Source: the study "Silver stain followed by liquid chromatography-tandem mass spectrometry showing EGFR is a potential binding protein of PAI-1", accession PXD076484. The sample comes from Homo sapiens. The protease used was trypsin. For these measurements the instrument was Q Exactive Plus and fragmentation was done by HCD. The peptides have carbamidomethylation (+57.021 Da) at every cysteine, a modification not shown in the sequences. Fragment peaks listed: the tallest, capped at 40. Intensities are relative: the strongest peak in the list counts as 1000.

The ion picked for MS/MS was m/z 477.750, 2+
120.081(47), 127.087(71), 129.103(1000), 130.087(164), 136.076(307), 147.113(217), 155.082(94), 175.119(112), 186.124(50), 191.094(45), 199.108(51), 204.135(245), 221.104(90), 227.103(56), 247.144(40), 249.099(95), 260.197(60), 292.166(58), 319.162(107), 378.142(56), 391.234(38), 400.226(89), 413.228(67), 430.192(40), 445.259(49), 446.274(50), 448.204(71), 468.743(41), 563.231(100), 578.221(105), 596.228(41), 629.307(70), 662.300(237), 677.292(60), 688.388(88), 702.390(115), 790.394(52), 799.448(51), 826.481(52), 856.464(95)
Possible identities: {"[+42.0106]-SHEAEVLK": 0.90}
Monoisotopic mass: 953.4818 Da | Intensity explained: 45% | Bonds covered: 5 of 7 | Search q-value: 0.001 | From protein: Stathmin (STMN1, P16949) | Position in protein: 63-70 | Neutral mass: 953.485 Da | Stretches of unproven order: E3-E5
Fragment assignments:
120.081(47) "?", 127.087(71) "?", 129.103(1000) "y1-H2O", 130.087(164) "y1-NH3", 136.076(307) "?", 147.113(217) "y1", 155.082(94) "?", 175.119(112) "?", 186.124(50) "?", 191.094(45) "?", 199.108(51) "?", 204.135(245) "?", 221.104(90) "?", 227.103(56) "?", 247.144(40) "?", 249.099(95) "b2-H2O", 260.197(60) "y2", 292.166(58) "?", 319.162(107) "?", 378.142(56) "b3-H2O", 391.234(38) "?", 400.226(89) "?", 413.228(67) "y7^2", 430.192(40) "?", 445.259(49) "?", 446.274(50) "?", 448.204(71) "?", 468.743(41) "precursor-H2O^2", 563.231(100) "?", 578.221(105) "b5-H2O", 596.228(41) "b5", 629.307(70) "?", 662.300(237) "?", 677.292(60) "b6-H2O", 688.388(88) "y6", 702.390(115) "?", 790.394(52) "?", 799.448(51) "?", 826.481(52) "?", 856.464(95) "?"